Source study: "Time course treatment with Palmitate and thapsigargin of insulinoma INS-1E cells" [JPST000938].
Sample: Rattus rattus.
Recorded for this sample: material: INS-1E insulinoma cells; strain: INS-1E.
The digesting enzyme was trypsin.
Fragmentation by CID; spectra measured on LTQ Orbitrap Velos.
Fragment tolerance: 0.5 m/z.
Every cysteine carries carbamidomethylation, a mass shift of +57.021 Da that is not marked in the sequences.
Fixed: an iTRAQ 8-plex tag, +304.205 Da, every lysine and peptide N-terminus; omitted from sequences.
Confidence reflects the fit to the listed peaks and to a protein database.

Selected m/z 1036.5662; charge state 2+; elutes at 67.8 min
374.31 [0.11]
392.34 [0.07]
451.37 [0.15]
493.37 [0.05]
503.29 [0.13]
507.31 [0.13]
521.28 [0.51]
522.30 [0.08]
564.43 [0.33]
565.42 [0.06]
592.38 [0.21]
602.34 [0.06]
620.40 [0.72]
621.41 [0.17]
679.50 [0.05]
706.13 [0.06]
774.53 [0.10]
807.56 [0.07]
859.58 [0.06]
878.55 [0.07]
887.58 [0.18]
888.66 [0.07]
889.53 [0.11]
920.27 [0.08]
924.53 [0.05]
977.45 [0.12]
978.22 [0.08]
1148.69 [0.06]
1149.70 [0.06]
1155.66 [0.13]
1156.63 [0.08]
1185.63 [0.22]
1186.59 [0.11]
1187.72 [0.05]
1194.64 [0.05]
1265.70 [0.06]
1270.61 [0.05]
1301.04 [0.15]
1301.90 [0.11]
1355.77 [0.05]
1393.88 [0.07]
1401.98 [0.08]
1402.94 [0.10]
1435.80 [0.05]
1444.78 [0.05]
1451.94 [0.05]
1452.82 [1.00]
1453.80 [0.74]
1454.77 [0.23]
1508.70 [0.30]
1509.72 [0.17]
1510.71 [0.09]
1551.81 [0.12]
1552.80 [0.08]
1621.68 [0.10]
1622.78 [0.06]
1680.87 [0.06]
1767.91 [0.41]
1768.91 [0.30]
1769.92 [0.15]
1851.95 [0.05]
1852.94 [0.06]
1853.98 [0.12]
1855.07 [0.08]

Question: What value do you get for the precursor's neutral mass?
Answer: The calculation (m/z − 1.00728) × 2 returns 2071.118 Da.

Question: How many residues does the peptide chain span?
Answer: The peptide has 14 residues.

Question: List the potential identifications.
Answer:
1. SEVPGIFCAGADLK (very high, 99%)

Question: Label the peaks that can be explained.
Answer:
- 392.34: b(1)
- 451.37: y(1)
- 493.37: a(2)
- 503.29: b(2)-H2O
- 521.28: b(2)
- 522.30: b(2) isotope
- 564.43: y(2)
- 565.42: y(2) isotope
- 592.38: a(3)
- 602.34: b(3)-H2O
- 620.40: b(3)
- 621.41: b(3) isotope
- 679.50: y(3)
- 774.53: b(5)
- 807.56: y(5)
- 859.58: a(6)
- 878.55: y(6)
- 887.58: b(6)
- 888.66: b(6) isotope
- 1185.63: y(8)
- 1186.59: y(8) isotope
- 1194.64: b(8)
- 1265.70: b(9)
- 1355.77: y(10)
- 1393.88: b(11)
- 1435.80: y(11)-NH3
- 1452.82: y(11)
- 1453.80: y(11) isotope
- 1508.70: b(12)
- 1509.72: b(12) isotope
- 1551.81: y(12)
- 1552.80: y(12) isotope
- 1680.87: y(13)

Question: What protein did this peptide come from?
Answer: Methylglutaconyl-CoA hydratase, mitochondrial (Auh, F1LU71, Rattus norvegicus), residues 107 to 120.